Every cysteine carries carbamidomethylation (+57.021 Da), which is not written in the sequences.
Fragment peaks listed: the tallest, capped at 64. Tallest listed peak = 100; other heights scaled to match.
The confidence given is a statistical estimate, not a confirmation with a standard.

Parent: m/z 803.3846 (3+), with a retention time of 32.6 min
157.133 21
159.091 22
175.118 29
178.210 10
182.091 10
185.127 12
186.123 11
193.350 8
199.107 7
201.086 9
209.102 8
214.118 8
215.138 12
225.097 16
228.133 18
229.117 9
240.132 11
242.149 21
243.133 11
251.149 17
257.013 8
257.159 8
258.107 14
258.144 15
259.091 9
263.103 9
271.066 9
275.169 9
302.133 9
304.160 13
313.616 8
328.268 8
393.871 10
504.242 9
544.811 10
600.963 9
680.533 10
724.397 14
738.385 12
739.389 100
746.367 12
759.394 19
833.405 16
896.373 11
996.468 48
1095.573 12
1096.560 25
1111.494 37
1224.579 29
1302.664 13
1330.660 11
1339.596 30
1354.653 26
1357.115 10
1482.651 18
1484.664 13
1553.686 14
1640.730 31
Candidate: IAGAELNVSAE[+14.0157]DIDYSNKAEER - 85%; another sequence or form - 15%
Modified residues: methylation on E11
Monoisotopic mass: 2407.1503 Da
Precursor mass error: -7.6 ppm
Intensity explained: 41%
Measured neutral mass: 2407.132 Da
Fragment matches:
a2: 157.133
y1: 175.118
b2: 185.127
internal-VSA-H2O: 240.132
b3: 242.149
internal-GAE: 258.107
internal-VSA: 258.144
internal-SAE[+14.0157]: 302.133
y2: 304.160
y4: 504.242
y6: 746.367
y7: 833.405
y8: 996.468
y9: 1111.494
y10: 1224.579
y11: 1339.596
y12: 1482.651
y13: 1553.686
y14: 1640.730

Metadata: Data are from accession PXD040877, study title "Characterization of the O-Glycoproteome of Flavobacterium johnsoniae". The sample originates from Flavobacterium johnsoniae UW101. Sample details: strain: UW101; material: soluble fraction; extract: SDS-PAGE gel bands, trypsin digest. Cleavage enzyme: trypsin. The peptides were measured on Orbitrap Fusion Lumos.